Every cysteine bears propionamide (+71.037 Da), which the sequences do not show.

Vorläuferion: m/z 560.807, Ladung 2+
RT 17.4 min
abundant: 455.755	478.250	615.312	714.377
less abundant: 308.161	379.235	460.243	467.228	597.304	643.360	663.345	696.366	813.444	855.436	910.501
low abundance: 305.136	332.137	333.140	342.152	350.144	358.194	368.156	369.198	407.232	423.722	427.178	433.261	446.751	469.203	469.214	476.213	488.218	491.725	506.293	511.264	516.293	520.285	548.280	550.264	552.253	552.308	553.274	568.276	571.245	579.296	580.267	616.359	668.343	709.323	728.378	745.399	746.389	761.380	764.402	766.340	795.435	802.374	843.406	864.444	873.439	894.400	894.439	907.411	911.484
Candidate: (pyro)-EVPVVHTETK [75%]; or another sequence or form [25%]
Peak annotations: 478.250 is y4+; 615.312 is y5+; 714.377 is y6+; 813.444 is y7+; 910.501 is y8+; 455.755 is y8++; 308.161 is b3+; 407.232 is b4+; 506.293 is b5+; 643.360 is b6+; 873.439 is b8+; 460.243 is y4-H2O+; 597.304 is y5-H2O+; 696.366 is y6-H2O+; 795.435 is y7-H2O+; 446.751 is y8-H2O++; 855.436 is b8-H2O+; 379.235 is a4+; 350.144 is int HTE-H2O; 368.156 is int HTE; 467.228 is int VHTE; 469.203 is int HTET; 663.345 is int PVVHTE

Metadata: Organism: Homo sapiens. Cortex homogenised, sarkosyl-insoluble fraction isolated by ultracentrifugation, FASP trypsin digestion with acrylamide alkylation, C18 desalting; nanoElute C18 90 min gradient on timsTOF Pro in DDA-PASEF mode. Sample details: material: cerebral cortex; clinical group: Alzheimer disease; extract: sarkosyl-insoluble fraction. Digested with trypsin. The peptides were measured on timsTOF Pro.